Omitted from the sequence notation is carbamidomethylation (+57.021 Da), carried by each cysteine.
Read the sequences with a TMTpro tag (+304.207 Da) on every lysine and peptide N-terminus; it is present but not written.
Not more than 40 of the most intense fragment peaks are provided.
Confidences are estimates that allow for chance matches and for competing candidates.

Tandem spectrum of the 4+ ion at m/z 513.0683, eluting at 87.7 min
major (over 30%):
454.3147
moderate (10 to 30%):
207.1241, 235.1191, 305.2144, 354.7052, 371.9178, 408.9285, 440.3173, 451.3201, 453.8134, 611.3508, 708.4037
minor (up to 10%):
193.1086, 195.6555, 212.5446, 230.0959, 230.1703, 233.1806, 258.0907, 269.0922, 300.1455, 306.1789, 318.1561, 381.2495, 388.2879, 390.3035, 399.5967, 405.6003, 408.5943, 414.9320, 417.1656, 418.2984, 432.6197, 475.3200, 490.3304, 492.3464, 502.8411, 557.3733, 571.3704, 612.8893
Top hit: IGKPHTVPCK - firm, 99%
Modified residues: only the fixed ones
Precursor mass error: +2.7 ppm
Backbone bonds with an ion: 9 of 9
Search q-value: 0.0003
From protein: Small ribosomal subunit protein uS5 (Rps2, P25444)
Position in protein: 174-183
Taxon: Mus musculus
Measured neutral mass: 2048.244 Da
Order taken from the database: none
Assignments:
- y1+, 451.3201
- y2+, 611.3508
- y2++, 306.1789
- y3+, 708.4037
- y3++, 354.7052
- b1+, 418.2984
- b2+, 475.3200
- b3++, 454.3147
- b4++, 502.8411
- b5++, 571.3704
- b5+++, 381.2495
- b6+++, 414.9320
- b6-H2O++, 612.8893
- a1+, 390.3035
- internal PH-CO, 207.1241
- internal PC-CO, 230.0959
- internal PH, 235.1191
- internal PC, 258.0907
- internal GK, 490.3304
- tag ion, 305.2144

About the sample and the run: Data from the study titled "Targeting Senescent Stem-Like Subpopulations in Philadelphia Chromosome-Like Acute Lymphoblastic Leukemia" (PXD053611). Material from Mus musculus was analysed. Sample conditions: run type: fraction series; material: leukemia cells from xenograft; health: CRLF2-rearranged Ph-like B-cell acute lymphoblastic leukemia; treatment: ruxolitinib in vivo; extract: TiO2 phosphopeptide enrichment; mixed channels: ruxolitinib 0, 3, 7, 28, 56 days in two xenograft models; fraction: 20. The sample was digested using trypsin. Instrument: Q Exactive HF (fragmentation by HCD).